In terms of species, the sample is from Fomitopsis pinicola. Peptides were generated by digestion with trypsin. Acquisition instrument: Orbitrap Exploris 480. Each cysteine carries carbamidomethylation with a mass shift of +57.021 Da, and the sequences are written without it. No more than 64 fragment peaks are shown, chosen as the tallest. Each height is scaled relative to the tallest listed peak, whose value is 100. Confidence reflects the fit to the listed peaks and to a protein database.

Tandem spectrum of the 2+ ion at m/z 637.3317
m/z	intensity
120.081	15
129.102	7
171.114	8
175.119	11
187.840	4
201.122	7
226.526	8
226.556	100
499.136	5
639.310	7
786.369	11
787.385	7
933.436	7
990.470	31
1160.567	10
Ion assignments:
120.081,Imm-F
171.114,b2
175.119,y1
639.310,y5
786.369,y6
933.436,y7
990.470,y8
1160.567,y10
Rank 1: IGIGFFSDVYR (very strong)
Theoretical neutral mass: 1272.6503 Da | Intensity explained: 42% | Bonds covered: 7 of 10 | Protein match: Protein kinase domain-containing protein (FOMPIDRAFT_1151318, S8DRZ7) | Residues: 413-423 | Neutral mass: 1272.649 Da | Order not shown by the fragments: S7-Y10